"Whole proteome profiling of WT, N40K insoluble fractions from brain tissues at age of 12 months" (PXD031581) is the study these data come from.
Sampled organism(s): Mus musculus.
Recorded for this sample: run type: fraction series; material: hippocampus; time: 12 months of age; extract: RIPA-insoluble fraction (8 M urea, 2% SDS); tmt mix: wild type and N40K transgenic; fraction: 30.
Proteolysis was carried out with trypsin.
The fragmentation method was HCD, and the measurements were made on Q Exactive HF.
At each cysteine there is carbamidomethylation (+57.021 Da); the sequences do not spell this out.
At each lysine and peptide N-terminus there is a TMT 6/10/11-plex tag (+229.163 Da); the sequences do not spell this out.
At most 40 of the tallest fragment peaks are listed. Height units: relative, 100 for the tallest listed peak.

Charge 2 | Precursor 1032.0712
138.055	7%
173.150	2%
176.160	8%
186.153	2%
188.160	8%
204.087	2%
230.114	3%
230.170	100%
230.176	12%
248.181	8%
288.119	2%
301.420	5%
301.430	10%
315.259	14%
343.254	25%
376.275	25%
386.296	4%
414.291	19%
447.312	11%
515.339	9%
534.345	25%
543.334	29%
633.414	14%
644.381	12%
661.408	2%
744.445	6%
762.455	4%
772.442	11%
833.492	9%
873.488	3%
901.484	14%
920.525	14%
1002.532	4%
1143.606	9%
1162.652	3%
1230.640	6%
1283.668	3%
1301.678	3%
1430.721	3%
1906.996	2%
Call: LAETQEEISAEVSAK (firm, 99%)
Calculated monoisotopic mass: 2062.1200 Da | Backbone bonds with an ion: 13 of 14 | Protein match: Putative RNA-binding protein Luc7-like 1 (Luc7l, Q9CYI4) | Organism: Mus musculus | Stretches of unproven order: E7-I8
Matched peaks:
138.055	7% = ?
173.150	2% = ?
176.160	8% = ?
186.153	2% = ?
188.160	8% = ?
204.087	2% = ?
230.114	3% = TQ internal
230.170	100% = intact tag
230.176	12% = ?
248.181	8% = ?
288.119	2% = SAE internal
301.420	5% = ?
301.430	10% = ?
315.259	14% = a1
343.254	25% = b1
376.275	25% = y1
386.296	4% = a2
414.291	19% = b2
447.312	11% = y2
515.339	9% = a3
534.345	25% = y3
543.334	29% = b3
633.414	14% = y4
644.381	12% = b4
661.408	2% = ?
744.445	6% = y5-H2O
762.455	4% = y5
772.442	11% = b5
833.492	9% = y6
873.488	3% = a6
901.484	14% = b6
920.525	14% = y7
1002.532	4% = ?
1143.606	9% = b8
1162.652	3% = y9
1230.640	6% = b9
1283.668	3% = b10-H2O
1301.678	3% = b10
1430.721	3% = b11
1906.996	2% = ?